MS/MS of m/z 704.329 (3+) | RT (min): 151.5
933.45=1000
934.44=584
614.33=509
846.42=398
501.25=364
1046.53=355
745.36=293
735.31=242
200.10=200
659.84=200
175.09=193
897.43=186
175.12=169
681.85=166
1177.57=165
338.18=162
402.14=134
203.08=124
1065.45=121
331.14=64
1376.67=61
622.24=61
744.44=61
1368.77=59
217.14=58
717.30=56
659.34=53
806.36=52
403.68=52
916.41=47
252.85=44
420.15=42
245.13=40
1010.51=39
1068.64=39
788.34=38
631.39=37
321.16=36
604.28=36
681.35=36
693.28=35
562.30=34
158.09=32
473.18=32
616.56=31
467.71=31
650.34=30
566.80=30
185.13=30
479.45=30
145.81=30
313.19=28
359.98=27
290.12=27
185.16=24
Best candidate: AMSC(cam)TAIAQMLSTMLYYR (secure)
PTMs: carbamidomethylation on C4; Calculated mass: 2109.9720 Da; Intensity explained: 71%; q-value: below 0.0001; From protein: Proteasome subunit beta (NEMVEDRAFT_v1g191787, A7SNR2); Position in protein: 98-115; Observed mass: 2109.965 Da
Peaks accounted for:
ion	m/z
y1	175.12
y2	338.18
y3	501.25
y4	614.33
y5	745.36
y6	846.42
y7	933.45
y8	1046.53
y9	1177.57
y11	1376.67
b2	203.08
b3	290.12
b6	622.24
b7	735.31
b8	806.36
b10	1065.45
y1-NH3	158.09
y2-NH3	321.16
b7-H2O	717.30
b8-H2O	788.34
b9-H2O	916.41
a2	175.09
AI internal	185.13
AQ internal	200.10
ML-CO internal	217.14
ML internal	245.13
IAQ internal	313.19
AQM internal	331.14
SC(cam)TA internal	420.15

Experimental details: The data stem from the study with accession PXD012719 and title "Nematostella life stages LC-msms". The origin of the sample is Nematostella vectensis. Eggs dejellied with cysteine; lysis in 8 M urea/ammonium bicarbonate, DTT/iodoacetamide, trypsin digestion, C18 StageTip desalting; nanoUHPLC 180-min gradient on 50 cm PepMap C18, Q Exactive Plus, data-dependent top-15 HCD. The digestion used trypsin. Peptide fragmentation: HCD.